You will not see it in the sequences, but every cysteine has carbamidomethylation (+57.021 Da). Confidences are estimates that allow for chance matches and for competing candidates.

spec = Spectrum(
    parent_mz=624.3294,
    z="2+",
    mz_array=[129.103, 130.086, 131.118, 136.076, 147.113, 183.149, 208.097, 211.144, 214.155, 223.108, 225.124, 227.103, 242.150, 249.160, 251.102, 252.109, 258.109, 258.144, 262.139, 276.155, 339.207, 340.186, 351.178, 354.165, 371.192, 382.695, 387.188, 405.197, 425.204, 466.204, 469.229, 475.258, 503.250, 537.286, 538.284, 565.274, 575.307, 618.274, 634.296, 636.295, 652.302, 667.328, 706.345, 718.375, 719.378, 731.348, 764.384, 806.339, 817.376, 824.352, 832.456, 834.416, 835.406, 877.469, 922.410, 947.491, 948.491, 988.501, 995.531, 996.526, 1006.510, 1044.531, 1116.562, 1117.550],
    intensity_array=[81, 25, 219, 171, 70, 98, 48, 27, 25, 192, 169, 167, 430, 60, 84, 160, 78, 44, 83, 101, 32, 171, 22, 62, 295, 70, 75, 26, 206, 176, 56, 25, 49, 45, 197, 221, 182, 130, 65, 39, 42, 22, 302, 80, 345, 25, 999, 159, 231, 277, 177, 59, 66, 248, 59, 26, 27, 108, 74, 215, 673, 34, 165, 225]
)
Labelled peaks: [(129.103, "y1-H2O"), (130.086, "y1-NH3"), (136.076, "immonium Y"), (147.113, "y1"), (183.149, "int. LP-CO"), (211.144, "int. LP"), (214.155, "a2"), (225.124, "b2-NH3"), (227.103, "int. PE"), (242.150, "b2"), (258.109, "int. QE"), (262.139, "y2"), (340.186, "int. ELP"), (354.165, "b3-NH3"), (371.192, "b3"), (382.695, "y6 2+"), (425.204, "y3"), (469.229, "int. ELPE"), (503.250, "int. PEIY"), (538.284, "y4"), (618.274, "int. PEIYD"), (667.328, "y5"), (764.384, "y6"), (877.469, "y7"), (988.501, "y8-H2O"), (1006.510, "y8"), (1116.562, "y9-H2O"), (1117.550, "y9-NH3")]
What it could be: {"LQELPEIYDK": "99%"}
Formula: C57H90N12O19; Monoisotopic mass: 1246.6445 Da; Precursor error: -0.2 ppm; Intensity explained: 56%; Bonds covered: 8 of 9; Observed mass: 1246.644 Da; Stretches of unproven order: L1-Q2

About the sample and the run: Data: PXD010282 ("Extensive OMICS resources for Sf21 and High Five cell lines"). The study's record names Spodoptera frugiperda and Trichoplusia ni. Conditions of this sample: strain: High Five; material: cells; extract: tryptic peptides, high pH reversed-phase prefractionated; method: MaxQuant Andromeda peak list, HCD FTMS. The proteins underwent trypsin digestion. Note that fragments of known charge are reported as if singly charged.